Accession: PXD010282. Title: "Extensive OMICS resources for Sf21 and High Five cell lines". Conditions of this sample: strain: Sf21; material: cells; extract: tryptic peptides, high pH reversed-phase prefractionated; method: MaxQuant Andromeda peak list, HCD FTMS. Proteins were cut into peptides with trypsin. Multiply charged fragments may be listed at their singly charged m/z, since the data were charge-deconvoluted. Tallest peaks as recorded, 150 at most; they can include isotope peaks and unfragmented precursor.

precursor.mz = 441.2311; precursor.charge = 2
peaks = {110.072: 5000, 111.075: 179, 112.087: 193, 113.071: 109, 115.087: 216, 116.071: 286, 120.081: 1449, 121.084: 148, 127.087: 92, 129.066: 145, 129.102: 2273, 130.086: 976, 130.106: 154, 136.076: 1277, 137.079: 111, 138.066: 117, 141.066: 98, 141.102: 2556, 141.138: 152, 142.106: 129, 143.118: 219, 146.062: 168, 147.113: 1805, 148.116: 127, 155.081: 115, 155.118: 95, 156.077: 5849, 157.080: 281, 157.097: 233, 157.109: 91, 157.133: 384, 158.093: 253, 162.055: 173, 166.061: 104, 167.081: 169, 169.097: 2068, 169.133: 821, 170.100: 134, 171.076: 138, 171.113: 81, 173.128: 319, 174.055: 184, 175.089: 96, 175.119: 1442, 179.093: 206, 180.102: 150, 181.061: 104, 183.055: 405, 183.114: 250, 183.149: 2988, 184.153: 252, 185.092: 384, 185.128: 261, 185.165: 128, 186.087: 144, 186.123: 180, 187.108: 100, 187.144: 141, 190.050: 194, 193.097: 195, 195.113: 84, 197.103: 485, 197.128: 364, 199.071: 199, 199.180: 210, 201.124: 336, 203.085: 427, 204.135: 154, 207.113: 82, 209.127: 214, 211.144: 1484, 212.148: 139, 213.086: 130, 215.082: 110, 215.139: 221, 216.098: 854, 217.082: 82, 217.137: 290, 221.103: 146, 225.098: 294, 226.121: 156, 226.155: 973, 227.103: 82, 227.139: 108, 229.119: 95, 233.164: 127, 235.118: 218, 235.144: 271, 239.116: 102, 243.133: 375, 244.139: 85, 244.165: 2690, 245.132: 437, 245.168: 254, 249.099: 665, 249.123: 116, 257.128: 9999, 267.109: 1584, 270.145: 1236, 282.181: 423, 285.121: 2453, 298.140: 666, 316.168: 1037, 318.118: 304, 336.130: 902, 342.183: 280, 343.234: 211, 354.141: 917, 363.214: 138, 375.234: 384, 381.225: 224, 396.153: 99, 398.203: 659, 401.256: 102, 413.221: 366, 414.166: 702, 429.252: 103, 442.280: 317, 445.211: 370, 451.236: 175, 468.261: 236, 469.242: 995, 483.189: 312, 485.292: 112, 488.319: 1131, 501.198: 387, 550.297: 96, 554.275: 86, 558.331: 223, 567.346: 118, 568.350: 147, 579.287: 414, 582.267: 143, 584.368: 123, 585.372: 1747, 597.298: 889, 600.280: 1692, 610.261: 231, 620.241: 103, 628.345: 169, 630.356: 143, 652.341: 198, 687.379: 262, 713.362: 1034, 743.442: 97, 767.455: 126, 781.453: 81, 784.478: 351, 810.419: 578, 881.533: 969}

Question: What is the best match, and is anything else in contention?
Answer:
1. APLMALEH: near certain

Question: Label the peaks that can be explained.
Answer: 156.08 is y1, 285.12 is y2, 398.20 is y3, 469.24 is y4, 600.28 is y5, 713.36 is y6, 810.42 is y7, 169.10 is b2, 282.18 is b3, 413.22 is b4, 138.07 is y1-H2O, 267.11 is y2-H2O, 451.24 is y4-H2O, 226.12 is y4-H2O^2, 582.27 is y5-H2O, 141.10 is a2, 316.17 is internal-LMA, 342.18 is internal-PLM, 429.25 is internal-LMAL, 445.21 is internal-MALE, 110.07 is Imm-H, 111.08 is Imm-H+i, 142.11 is a2+i, 157.08 is y1+i, 170.10 is b2+i

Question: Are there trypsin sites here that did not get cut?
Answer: None were missed.

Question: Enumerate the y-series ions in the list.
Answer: y1, y2, y3, y4, y5, y6 and y7.

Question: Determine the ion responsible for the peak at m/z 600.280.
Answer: m/z 600.280, ion y5, the last 5 residues (MALEH), charge 1+.